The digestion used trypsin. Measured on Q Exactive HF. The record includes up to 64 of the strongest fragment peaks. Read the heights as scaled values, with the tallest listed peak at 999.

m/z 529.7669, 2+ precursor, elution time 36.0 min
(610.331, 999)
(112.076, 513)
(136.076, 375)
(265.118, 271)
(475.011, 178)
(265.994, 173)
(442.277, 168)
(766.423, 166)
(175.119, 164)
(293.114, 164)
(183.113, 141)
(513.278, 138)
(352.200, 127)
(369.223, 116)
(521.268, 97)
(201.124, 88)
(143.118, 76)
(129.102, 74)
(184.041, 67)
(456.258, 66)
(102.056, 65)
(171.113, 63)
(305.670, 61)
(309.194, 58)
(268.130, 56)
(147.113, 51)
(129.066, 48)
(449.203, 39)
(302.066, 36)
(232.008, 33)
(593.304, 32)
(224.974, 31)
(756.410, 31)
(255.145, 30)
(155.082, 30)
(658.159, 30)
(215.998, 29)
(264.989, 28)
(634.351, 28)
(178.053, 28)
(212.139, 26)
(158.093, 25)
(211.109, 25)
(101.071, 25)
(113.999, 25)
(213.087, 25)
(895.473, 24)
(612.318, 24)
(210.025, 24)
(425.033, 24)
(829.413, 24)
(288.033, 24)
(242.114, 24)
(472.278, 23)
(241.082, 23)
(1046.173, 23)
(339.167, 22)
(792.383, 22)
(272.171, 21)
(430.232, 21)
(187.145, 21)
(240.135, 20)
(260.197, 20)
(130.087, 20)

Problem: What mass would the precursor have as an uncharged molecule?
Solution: Neutral mass: 1057.519 Da; formula: (m/z − 1.00728) × 2.

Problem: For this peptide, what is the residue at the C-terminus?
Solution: Arginine, i.e. R.

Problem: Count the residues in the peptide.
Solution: Residue count: 9.

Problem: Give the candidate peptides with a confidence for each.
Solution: YEK[+27.9949]PGSPPR
Probability: 0.90

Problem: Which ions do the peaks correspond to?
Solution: 610.331 (y(6)); 136.076 (immonium Y); 265.118 (a(2)); 766.423 (y(7)); 175.119 (y(1)); 293.114 (b(2)); 513.278 (y(5)); 352.200 (y(3)-NH3); 369.223 (y(3)); 456.258 (y(4)); 102.056 (immonium E); 305.670 (y(6)++); 449.203 (b(3)); 593.304 (y(6)-NH3); 255.145 (y(2)-NH3); 155.082 (int. PG); 158.093 (y(1)-NH3); 895.473 (y(8)); 242.114 (int. PGS); 339.167 (int. PGSP); 272.171 (y(2))

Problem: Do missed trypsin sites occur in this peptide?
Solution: No.

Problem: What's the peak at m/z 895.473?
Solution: m/z 895.473: y(8), the last 8 residues (EKPGSPPR), charge 1+.

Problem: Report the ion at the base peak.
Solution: Ion: y(6). m/z: 610.331. Corresponds to the last 6 residues (PGSPPR), charge 1+.

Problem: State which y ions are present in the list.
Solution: y1, y2, y3, y4, y5, y6, y7 and y8.